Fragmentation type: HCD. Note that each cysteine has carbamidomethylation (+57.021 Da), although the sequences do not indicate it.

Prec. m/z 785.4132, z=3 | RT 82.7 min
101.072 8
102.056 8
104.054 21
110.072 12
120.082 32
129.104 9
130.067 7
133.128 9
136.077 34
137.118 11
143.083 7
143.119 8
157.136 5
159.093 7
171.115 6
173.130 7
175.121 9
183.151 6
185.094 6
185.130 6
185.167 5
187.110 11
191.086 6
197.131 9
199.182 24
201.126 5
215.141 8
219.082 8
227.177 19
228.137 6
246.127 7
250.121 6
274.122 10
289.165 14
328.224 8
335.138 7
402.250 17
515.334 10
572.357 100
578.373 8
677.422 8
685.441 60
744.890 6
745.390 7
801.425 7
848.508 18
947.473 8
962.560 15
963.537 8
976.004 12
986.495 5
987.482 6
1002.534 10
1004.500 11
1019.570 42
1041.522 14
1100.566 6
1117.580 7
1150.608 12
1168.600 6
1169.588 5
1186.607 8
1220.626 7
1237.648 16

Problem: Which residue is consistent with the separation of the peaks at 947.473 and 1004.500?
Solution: The spacing comes out at 57.027. That corresponds to glycine (G), residue mass 57.021.

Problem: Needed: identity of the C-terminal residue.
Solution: Arginine (R).

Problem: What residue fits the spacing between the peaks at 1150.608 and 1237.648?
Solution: The residue matching the gap of 87.040 is serine (S), residue mass 87.032.

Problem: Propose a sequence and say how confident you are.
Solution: LLTTTNSSEGLSMGNYIGLINR (99%)

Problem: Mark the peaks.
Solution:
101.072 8 unassigned
102.056 8 Imm-E
104.054 21 Imm-M
110.072 12 unassigned
120.082 32 unassigned
129.104 9 unassigned
130.067 7 unassigned
133.128 9 unassigned
136.077 34 Imm-Y
137.118 11 unassigned
143.083 7 unassigned
143.119 8 internal-GL-28
157.136 5 unassigned
159.093 7 unassigned
171.115 6 internal-GL
173.130 7 internal-LS-28
175.121 9 y1
183.151 6 unassigned
185.094 6 unassigned
185.130 6 unassigned
185.167 5 unassigned
187.110 11 unassigned
191.086 6 internal-SM-28
197.131 9 internal-LT-18
199.182 24 a2
201.126 5 internal-LS
215.141 8 internal-LT
219.082 8 internal-SM
227.177 19 b2
228.137 6 internal-IN
246.127 7 unassigned
250.121 6 unassigned
274.122 10 unassigned
289.165 14 y2
328.224 8 b3
335.138 7 internal-GNY
402.250 17 y3
515.334 10 y4
572.357 100 y5
578.373 8 unassigned
677.422 8 unassigned
685.441 60 y6
744.890 6 unassigned
745.390 7 unassigned
801.425 7 unassigned
848.508 18 y7
947.473 8 b9
962.560 15 y8
963.537 8 unassigned
976.004 12 unassigned
986.495 5 b10-18
987.482 6 b10-17
1002.534 10 y9-17
1004.500 11 b10
1019.570 42 y9
1041.522 14 unassigned
1100.566 6 b11-17
1117.580 7 b11
1150.608 12 y10
1168.600 6 unassigned
1169.588 5 unassigned
1186.607 8 b12-18
1220.626 7 y11-17
1237.648 16 y11

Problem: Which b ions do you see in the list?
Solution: b2, b3, b9, b10 and b11.

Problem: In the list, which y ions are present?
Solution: y1, y2, y3, y4, y5, y6, y7, y8, y9, y10 and y11.

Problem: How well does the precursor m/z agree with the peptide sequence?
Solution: Error in ppm: +9.8 (calculated m/z 785.4055).

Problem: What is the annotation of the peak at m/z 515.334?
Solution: You are looking at y4 at m/z 515.334, which corresponds to the last 4 residues (LINR), charge 1+.